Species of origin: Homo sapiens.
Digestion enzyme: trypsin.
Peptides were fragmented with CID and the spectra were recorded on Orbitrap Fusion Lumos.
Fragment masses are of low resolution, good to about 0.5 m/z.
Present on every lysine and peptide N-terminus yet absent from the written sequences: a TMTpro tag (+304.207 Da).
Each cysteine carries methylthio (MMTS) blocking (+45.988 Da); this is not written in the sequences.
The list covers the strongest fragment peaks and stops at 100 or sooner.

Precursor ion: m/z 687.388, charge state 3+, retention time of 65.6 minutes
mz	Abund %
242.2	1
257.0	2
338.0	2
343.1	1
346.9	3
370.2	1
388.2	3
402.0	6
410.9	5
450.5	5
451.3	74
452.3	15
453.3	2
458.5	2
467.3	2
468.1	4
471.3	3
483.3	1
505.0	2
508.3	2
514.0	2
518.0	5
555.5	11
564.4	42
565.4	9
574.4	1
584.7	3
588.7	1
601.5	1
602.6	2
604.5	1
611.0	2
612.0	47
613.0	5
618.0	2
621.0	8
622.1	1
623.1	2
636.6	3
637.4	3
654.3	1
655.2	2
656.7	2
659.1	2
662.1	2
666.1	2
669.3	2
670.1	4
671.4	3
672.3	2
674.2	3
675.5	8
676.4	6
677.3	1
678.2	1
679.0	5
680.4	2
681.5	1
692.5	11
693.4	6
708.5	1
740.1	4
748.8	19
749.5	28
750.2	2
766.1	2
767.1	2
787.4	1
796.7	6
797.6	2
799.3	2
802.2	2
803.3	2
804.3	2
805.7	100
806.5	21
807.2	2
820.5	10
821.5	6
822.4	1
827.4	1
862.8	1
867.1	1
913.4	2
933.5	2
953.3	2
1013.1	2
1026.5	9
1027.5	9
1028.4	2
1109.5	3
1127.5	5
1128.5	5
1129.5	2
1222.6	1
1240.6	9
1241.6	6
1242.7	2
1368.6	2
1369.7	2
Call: YGEGDSLTLQQLK
Match probability: 99%
Mods: only the fixed ones
Intensity explained: 62%
Bonds covered: 8 of 12
Protein match: Metal cation symporter ZIP14 (SLC39A14, Q15043)
Precursor neutral mass: 2059.142 Da
Order taken from the database: G2-S6
Fragment annotation:
y3++	346.9
y1	451.3
y1 M+1	452.3
b1	468.1
y6++	518.0
b8-H2O++	555.5
y2 or b8++	564.4
b9-H2O++	612.0
b9++	621.0
y3	692.5
b11++	748.8
b12++	805.7
y4	820.5
y4 M+1	821.5
b6	913.4
y5	933.5
b7	1026.5
b8-H2O	1109.5
b8	1127.5
b9	1240.6
b9 M+1	1241.6
b10	1368.6
b10 M+1	1369.7